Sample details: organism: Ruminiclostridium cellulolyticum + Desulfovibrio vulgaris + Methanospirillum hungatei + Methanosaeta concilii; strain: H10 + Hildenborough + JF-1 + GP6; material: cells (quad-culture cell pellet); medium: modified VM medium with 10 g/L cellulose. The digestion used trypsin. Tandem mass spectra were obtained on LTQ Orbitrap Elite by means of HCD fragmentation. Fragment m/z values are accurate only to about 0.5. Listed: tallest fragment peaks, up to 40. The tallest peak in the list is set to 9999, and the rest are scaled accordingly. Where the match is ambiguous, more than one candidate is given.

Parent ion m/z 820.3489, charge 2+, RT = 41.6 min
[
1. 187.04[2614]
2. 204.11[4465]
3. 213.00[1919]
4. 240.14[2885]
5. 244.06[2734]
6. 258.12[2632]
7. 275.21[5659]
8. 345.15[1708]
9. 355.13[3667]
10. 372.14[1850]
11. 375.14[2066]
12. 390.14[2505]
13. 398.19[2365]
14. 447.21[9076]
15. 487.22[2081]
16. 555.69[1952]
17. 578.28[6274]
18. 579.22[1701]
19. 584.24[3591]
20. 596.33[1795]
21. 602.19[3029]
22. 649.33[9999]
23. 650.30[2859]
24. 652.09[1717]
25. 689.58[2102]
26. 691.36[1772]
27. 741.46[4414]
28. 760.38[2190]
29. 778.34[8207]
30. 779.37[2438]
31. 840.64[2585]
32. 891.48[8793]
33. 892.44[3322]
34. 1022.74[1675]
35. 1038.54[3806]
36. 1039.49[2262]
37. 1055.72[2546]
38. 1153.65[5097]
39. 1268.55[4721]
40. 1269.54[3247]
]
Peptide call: GGEQDDFLEAMGDAGK
Assignment confidence: very strong
Also possible: none in contention
Mods: none
Calculated mass: 1638.6832 Da
Precursor mass error: +0.0 ppm
Bond coverage: 12 of 15
Source protein: DUF362 domain-containing protein (Ccel_0906, B8I8P5)
Protein positions: 230-245
Precursor neutral mass: 1638.683 Da
Identified fragments:
204.11	y2
275.21	y3
390.14	y4
447.21	y5
578.28	y6
649.33	y7
778.34	y8
891.48	y9
1038.54	y10
1153.65	y11
1268.55	y12
244.06	b3
372.14	b4
487.22	b5
602.19	b6
187.04	y2-NH3
258.12	y3-NH3
760.38	y8-H2O
355.13	b4-NH3
584.24	b6-H2O
579.22	y6 M+1
650.30	y7 M+1
779.37	y8 M+1
892.44	y9 M+1
1039.49	y10 M+1
1269.54	y12 M+1